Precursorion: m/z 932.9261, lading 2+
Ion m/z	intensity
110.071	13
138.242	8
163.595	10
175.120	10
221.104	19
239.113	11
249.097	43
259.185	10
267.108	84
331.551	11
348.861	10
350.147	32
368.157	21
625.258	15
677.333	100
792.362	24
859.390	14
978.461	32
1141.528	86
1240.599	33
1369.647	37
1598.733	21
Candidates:
  EHTQEVYSVDWSQTR (99%)
Formula: C80H117N23O29
Matched intensity: 90%
Backbone bonds with an ion: 9 of 14
Neutral mass: 1863.838 Da
Peak annotations: y5 677.333, y9 1141.528, b2 267.108, b2-H2O 249.097, y11 1369.647, y10 1240.599, y8 978.461, b3-H2O 350.147, y6 792.362, y13 1598.733, b3 368.157, b5 625.258, y14-H2O 2+ 859.390, immonium H 110.071, a2 239.113, y1 175.120

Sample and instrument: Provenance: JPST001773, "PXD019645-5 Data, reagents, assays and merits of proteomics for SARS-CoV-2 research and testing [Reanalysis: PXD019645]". Deep-scale proteomes of cell line models used in SARS-CoV-2 research (Calu-3, Caco-2, ACE2-transfected A549, Vero E6) and proteome changes upon viral infection of Vero E6 cells, reanalysed here. The digest was prepared with trypsin. Instrument = Orbitrap Fusion Lumos.